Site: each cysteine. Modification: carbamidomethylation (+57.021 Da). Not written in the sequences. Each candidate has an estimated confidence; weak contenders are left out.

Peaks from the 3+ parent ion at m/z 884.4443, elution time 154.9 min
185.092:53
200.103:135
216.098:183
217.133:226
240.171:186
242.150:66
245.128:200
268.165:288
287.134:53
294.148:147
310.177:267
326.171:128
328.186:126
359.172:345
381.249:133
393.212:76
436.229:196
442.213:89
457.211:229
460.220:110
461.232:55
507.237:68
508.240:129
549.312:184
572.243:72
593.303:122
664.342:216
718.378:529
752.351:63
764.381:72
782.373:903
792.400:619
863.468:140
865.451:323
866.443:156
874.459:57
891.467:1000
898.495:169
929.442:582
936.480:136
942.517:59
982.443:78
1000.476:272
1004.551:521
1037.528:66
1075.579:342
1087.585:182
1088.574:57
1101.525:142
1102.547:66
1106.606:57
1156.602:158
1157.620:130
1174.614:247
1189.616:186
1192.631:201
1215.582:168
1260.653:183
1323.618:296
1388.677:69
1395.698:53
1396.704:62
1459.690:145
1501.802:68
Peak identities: 185.092 is SP internal, 200.103 is b2, 216.098 is NT internal, 217.133 is PF-CO internal, 245.128 is PF internal, 287.134 is NTA internal, 294.148 is y2, 326.171 is PLD internal, 359.172 is PFN internal, 393.212 is y3-CH4SO, 436.229 is b4, 457.211 is y3, 460.220 is PFNT internal, 508.240 is y4-CH4SO, 549.312 is b5, 572.243 is y4, 664.342 is b6, 718.378 is y6-CH4SO, 782.373 is y6, 792.400 is b7, 863.468 is a8, 891.467 is b8, 929.442 is y7, 936.480 is y8-CH4SO, 1000.476 is y8, 1004.551 is b9, 1037.528 is y9-CH4SO, 1087.585 is b10-H2O, 1088.574 is b10-NH3, 1101.525 is y9, 1174.614 is b11-H2O, 1192.631 is b11, 1395.698 is y12-CH4SO, 1396.704 is y12-CH4SO iso1, 1459.690 is y12
Best candidate: AQVHLDQVITSPFNTAFPLDYM(+15.99)K, 0.99
Chemical formula: C121H183N29O36S
Mass error: +0.4 ppm
Matched intensity: 68%
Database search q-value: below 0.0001
Source protein: Ankyrin-2 (Ank2, Q8C8R3)
Position in protein: 2125-2147
Protein's organism: Mus musculus
Measured neutral mass: 2650.311 Da
Residues the ladder does not order: A1-Q2, V3-H4, T10-S11, P12-N14, P18-L19, M22-K23

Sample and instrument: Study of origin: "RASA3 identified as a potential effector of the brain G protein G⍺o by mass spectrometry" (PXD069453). The material is from Mus musculus. Experimental condition: material: whole brain lysate immunoprecipitate; treatment: anti-Gαo IP, GDP; dose: 100 µM nucleotide; extract: gel plug in-gel tryptic digest. Protein digestion was performed with trypsin. Acquired on Q Exactive Plus.